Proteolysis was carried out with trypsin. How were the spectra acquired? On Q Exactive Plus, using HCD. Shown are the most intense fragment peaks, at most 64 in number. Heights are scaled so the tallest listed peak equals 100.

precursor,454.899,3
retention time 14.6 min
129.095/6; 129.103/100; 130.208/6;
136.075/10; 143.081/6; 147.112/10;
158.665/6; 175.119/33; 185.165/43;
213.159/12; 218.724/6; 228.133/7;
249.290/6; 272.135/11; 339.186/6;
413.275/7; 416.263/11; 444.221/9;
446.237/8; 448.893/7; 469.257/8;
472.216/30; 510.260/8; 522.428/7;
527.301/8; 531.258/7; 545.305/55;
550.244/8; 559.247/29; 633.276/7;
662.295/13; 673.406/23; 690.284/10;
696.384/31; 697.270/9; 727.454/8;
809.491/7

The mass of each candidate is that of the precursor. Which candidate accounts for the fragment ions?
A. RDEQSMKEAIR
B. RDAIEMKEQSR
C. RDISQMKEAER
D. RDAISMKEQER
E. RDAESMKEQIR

E, peptide RDAESMKEQIR.

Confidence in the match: 99%
Peak assignments:
mz,ion
175.119,y1
272.135,b2
416.263,y3
444.221,a4
446.237,y7²⁺
448.893,prec-H2O³⁺
472.216,b4
527.301,y4-H2O
545.305,y4
559.247,b5
662.295,a6
673.406,y5
690.284,b6